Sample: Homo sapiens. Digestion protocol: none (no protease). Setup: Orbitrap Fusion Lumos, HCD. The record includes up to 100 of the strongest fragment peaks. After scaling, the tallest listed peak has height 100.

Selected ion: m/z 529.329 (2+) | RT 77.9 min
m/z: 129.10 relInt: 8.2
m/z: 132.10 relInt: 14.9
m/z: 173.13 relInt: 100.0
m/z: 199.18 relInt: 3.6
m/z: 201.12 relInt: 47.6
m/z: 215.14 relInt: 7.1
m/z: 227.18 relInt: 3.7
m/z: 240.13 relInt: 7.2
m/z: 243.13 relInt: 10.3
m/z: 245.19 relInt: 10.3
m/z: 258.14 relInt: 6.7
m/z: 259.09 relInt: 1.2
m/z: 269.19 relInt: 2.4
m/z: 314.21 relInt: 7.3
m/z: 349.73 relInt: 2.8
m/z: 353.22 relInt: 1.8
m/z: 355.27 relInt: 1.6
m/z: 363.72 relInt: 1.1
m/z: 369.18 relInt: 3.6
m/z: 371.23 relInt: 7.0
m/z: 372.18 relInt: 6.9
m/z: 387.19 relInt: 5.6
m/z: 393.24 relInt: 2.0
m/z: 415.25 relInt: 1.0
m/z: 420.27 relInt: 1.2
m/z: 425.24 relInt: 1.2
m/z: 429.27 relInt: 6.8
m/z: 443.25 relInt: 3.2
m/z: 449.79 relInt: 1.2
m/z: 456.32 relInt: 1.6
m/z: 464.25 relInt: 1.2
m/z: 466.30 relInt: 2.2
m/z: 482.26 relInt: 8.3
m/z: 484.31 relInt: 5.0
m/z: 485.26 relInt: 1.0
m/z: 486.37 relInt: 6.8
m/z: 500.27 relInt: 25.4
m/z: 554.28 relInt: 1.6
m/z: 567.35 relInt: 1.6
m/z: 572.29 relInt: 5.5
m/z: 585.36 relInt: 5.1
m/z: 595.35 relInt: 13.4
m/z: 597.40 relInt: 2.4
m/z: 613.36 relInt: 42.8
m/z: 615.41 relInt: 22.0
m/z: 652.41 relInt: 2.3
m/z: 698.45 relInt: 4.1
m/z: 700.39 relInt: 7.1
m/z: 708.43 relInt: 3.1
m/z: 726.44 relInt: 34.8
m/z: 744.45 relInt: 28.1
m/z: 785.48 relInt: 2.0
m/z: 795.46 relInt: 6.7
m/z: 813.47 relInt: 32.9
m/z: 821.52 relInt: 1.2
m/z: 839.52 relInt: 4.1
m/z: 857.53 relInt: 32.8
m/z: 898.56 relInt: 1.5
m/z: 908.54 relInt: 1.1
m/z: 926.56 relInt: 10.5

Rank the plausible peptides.
1. SLLEEKILL | confident

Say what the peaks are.
a2: 173.13
b2: 201.12
y6-H2O: 726.44
b7: 813.47
y7: 857.53
y6: 744.45
internal-LEEK: 500.27
y5: 615.41
y1: 132.10
b8: 926.56
y2: 245.19
internal-LE: 243.13
b3: 314.21
internal-EK-H2O: 240.13
internal-LE-CO: 215.14
b6: 700.39
internal-EKI: 371.23
internal-LEE: 372.18
y7²⁺: 429.27
y4: 486.37
b7-H2O: 795.46
internal-EK: 258.14
internal-EEK: 387.19
b5: 572.29
internal-EKIL: 484.31
y7-H2O: 839.52
y2-H2O: 227.18
internal-EEK-H2O: 369.18
b4: 443.25
y5-H2O: 597.40
a7: 785.48
internal-EKI-H2O: 353.22
b5-H2O: 554.28
internal-KIL: 355.27
a8: 898.56
y7-H2O²⁺: 420.27
internal-EE: 259.09
b4-H2O: 425.24
y6-H2O²⁺: 363.72
b8-H2O: 908.54
a4: 415.25
internal-LLEE: 485.26

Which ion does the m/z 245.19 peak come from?
m/z 245.19 is assigned as y2, that is, the last 2 residues (LL), charge 1+.